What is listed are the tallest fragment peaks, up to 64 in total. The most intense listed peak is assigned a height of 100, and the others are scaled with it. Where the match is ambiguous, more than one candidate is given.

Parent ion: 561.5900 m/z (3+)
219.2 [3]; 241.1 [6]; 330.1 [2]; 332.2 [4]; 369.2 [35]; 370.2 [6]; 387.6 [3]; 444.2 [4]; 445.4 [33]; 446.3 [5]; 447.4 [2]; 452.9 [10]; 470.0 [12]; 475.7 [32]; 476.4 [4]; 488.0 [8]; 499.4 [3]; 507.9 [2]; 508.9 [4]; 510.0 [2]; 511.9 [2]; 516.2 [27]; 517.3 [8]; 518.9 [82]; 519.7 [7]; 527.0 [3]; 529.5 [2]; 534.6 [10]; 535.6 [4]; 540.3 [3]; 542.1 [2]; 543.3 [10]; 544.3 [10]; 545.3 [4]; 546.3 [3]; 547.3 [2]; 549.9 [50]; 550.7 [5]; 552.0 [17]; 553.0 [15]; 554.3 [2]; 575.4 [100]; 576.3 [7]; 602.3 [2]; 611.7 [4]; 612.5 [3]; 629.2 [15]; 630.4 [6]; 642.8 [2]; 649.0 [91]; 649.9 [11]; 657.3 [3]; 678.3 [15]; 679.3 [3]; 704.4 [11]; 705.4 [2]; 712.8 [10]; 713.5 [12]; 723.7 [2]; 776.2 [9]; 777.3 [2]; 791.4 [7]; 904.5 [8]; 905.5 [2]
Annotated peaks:
mz,ion
369.2,b3-H2O
444.2,y4
445.4,y8 2+
475.7,y12 3+
516.2,b4-H2O
517.3,b4-H2O isotope
518.9,y9 2+ or y13 3+
575.4,y10 2+
629.2,b5-H2O
649.0,y11 2+
704.4,b12 2+
712.8,y12 2+
776.2,b6-H2O
ID: EEQFLM[+15.9949]DDSKPAEK (confidence 99%)
PTMs: oxidation on M6; Chemical formula: C71H111N17O28S; Explained intensity: 59%; Bond coverage: 6 of 13; Stretches of unproven order: L5-M6, D7-K10, P11-A12, E13-K14

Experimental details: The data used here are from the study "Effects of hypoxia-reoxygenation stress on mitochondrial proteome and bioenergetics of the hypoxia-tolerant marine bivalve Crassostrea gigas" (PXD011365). The sample derives from Magallana gigas. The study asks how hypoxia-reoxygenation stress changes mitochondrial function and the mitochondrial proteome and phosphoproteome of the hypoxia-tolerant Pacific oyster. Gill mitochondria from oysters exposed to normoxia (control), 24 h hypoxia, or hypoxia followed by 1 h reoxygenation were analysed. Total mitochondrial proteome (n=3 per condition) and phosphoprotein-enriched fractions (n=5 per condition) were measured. Recorded for this sample: material: gill mitochondria; extract: phosphoprotein-enriched mitochondrial proteins. The proteins underwent trypsin digestion. Expect fragment mass errors of up to 0.5 m/z.